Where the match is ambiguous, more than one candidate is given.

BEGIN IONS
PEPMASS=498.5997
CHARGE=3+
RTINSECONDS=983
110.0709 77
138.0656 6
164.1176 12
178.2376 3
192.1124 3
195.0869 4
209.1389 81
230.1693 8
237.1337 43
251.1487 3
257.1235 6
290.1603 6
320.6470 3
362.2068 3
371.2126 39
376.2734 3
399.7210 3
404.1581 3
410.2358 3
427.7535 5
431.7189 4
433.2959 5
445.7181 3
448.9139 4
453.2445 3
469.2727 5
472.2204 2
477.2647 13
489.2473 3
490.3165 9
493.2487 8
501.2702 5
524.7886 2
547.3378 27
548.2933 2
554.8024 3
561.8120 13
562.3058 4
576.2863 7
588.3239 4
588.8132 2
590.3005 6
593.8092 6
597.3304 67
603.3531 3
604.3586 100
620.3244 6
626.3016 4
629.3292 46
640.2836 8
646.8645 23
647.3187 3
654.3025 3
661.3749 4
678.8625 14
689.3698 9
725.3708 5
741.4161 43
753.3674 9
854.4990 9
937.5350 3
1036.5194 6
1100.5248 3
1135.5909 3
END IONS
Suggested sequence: HVAGQM[Oxidation]LHGGGGK[TMT6plex]
Est. probability: 99%
Molecular formula: C60[13C]4H105N20[15N]O18S
Calculated monoisotopic mass: 1492.7772 Da
Bonds covered: 11 of 12
Neutral mass: 1492.777 Da
Residues whose order the peaks leave open: G4-Q5
Fragment ions:
* 110.0709 = Imm-H
* 195.0869 = int HG
* 209.1389 = a2
* 230.1693 = tag ion
* 237.1337 = b2
* 251.1487 = int LH
* 257.1235 = int AGQ
* 290.1603 = b3-H2O
* 320.6470 = b6²⁺
* 371.2126 = y6²⁺
* 376.2734 = y1
* 404.1581 = int AGQM[Oxidation]
* 427.7535 = y7²⁺
* 433.2959 = y2
* 445.7181 = b8²⁺
* 469.2727 = y8-CH4SO²⁺
* 477.2647 = prec-CH4SO³⁺
* 490.3165 = y3
* 493.2487 = b5
* 501.2702 = y8²⁺
* 547.3378 = y4
* 561.8120 = y10-CH4SO²⁺
* 576.2863 = b6-CH4SO
* 593.8092 = y10²⁺
* 597.3304 = y11-CH4SO²⁺
* 604.3586 = y5
* 629.3292 = y11²⁺
* 640.2836 = b6
* 646.8645 = y12-CH4SO²⁺
* 678.8625 = y12²⁺
* 689.3698 = b7-CH4SO
* 725.3708 = a7
* 741.4161 = y6
* 753.3674 = b7
* 854.4990 = y7
* 937.5350 = y8-CH4SO

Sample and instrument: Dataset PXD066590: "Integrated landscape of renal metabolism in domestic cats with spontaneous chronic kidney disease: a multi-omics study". This sample is of Felis catus origin. Sample conditions: material: kidney cortex. Proteins were proteolysed with trypsin. Spectrometer: Orbitrap Fusion Lumos.